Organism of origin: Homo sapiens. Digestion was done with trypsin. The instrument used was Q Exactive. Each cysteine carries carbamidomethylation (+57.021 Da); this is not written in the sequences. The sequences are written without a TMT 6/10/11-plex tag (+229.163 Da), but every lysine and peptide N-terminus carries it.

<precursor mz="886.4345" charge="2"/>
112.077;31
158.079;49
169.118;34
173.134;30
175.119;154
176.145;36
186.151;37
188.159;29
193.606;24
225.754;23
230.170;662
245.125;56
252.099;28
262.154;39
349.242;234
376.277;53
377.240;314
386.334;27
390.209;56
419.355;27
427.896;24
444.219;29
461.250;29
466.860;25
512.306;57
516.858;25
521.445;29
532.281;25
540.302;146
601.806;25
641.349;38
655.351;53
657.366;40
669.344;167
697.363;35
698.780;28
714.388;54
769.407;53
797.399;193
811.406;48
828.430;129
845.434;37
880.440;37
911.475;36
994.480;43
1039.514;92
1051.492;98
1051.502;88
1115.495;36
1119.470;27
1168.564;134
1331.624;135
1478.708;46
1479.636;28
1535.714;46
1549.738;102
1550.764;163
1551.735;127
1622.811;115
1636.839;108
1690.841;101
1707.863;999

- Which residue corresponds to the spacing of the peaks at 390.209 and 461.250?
  The match is alanine (A): gap 71.041, residue mass 71.037.

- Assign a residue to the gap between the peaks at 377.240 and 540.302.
  Delta = 163.062; match: tyrosine (Y) (residue mass 163.063).

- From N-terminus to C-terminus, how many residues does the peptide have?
  The peptide is 14 residues long.

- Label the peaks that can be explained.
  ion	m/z
whole tag	230.17
b1	377.24
a1	349.24
b4	797.40
b3	669.34
y1	175.12
b2	540.30
y13-CH4SO	1331.62
y12-CH4SO	1168.56
y9	828.43
b7-CH4SO	1051.50
a2	512.31
y4	390.21
y2-NH3	245.13
y8	714.39
a4	769.41
y9-NH3	811.41
b6-CH4SO	994.48
y7	657.37
y2	262.15
a3	641.35
b5-CH4SO	880.44
b7	1115.50
y8-NH3	697.36
y5	461.25
y5-NH3	444.22

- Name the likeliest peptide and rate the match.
  FYEQM[Oxidation]NGPVAGASR, high, 99%